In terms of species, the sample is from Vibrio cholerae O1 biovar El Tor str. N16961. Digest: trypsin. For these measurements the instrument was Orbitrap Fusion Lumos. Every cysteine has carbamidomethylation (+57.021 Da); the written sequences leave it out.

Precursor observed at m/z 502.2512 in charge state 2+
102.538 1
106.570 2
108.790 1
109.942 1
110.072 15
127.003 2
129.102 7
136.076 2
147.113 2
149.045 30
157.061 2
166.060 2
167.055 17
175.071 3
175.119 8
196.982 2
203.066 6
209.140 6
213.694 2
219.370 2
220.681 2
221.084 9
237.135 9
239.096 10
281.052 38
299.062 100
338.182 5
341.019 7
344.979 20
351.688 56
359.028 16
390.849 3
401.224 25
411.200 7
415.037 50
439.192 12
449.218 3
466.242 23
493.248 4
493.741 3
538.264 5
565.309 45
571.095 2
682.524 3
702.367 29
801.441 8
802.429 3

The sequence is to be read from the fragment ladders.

The precursor ion at m/z 502.2512 carries charge 2+, so its neutral mass is 1002.488 Da.

Beginning at water plus a proton (19.018), read the y ions from the C-terminus:
y1 175.119: +156.101 = R
y2 338.182: +163.063 = Y
y3 466.242: +128.060 = Q
y4 565.309: +99.067 = V
y5 702.367: +137.058 = H
y6 801.441: +99.074 = V
From the last y ion to the intact peptide (MH+): 202.05 = tentatively D + S, order unknown

b ions in order from the N-terminus, measured from a proton (1.007):
b2 203.066: +202.059 = tentatively A + M, or D + S, order unknown
b4 439.192: +236.126 = tentatively H + V, order unknown
b5 538.264: +99.072 = V
Remaining mass between the last b ion and MH+ - H2O: 447.22 = an unread stretch

Sequence with mass gaps: [202.059]VHVQYR.

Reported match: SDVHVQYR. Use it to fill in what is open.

202.059 = SD (calculated 202.059)
The peptide's calculated mass is 1002.488 Da.

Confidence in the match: high
Peak labels: 351.688 [y5^2], 565.309 [y4], 702.367 [y5], 401.224 [y6^2], 466.242 [y3], 110.072 [imm(H)], 439.192 [b4], 237.135 [internal VH], 801.441 [y6], 175.119 [y1], 411.200 [a4], 203.066 [b2], 209.140 [internal VH-CO], 338.182 [y2], 538.264 [b5], 493.248 [precursor-H2O^2], 493.741 [precursor-NH3^2], 175.071 [a2], 449.218 [y3-NH3], 136.076 [imm(Y)]